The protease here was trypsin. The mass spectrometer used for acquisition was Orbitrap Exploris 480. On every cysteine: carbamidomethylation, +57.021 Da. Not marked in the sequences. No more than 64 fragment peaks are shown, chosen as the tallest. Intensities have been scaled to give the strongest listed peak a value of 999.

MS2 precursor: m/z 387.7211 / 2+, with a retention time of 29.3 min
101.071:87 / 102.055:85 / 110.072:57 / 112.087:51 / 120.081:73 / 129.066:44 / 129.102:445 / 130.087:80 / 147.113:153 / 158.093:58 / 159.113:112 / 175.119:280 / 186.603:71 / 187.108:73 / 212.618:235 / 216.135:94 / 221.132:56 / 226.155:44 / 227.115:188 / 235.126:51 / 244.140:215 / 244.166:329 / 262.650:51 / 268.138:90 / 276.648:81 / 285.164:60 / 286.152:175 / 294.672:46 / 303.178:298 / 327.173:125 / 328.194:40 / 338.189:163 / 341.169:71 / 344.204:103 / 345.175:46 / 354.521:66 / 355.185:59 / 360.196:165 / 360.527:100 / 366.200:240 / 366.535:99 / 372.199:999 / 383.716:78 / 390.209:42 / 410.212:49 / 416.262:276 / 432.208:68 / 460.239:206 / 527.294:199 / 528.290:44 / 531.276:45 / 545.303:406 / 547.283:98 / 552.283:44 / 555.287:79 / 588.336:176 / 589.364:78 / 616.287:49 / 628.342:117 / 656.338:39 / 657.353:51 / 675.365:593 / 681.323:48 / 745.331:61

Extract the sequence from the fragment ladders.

For the precursor at m/z 387.7211 in charge state 2+, the neutral mass is 773.428 Da.

Beginning at water plus a proton (19.018), read the y ions from the C-terminus:
y1 147.113: +128.095 = K
y2 244.166: +97.053 = P
y4 460.239: +216.073 = a gap, perhaps D + T, or E + S
y5 588.336: +128.097 = K
y6 675.365: +87.029 = S
From the last y ion up to MH+: 99.07 = V

Starting from a proton (1.007), the b series reads from the N-terminus:
b2 187.108: +186.101 = a gap, perhaps S + V
b(n) 531.276: +344.168 = a stretch of undetermined residues
b(n) 628.342: +97.066 = P
Remainder from the last b ion to MH+ minus water: 128.08 = K

The steps fix VSK[216.073 Da]PK, where a mass stands for residues that they leave open.

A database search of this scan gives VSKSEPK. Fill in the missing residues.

The gap of 216.073 is SE, calculated 216.075.
The whole peptide comes to 773.428 Da, against 773.428 measured.

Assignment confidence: 0.95
Annotation:
147.113  y1
244.166  y2
460.239  y4
588.336  y5
294.672  y5^2
675.365  y6
338.189  y6^2
187.108  b2
531.276  b5
628.342  b6
129.102  y1-H2O
130.087  y1-NH3
226.155  y2-H2O
286.152  y5-NH3^2
657.353  y6-H2O
159.113  a2
345.175  internal KSE
432.208  internal SKSE
102.055  imm(E)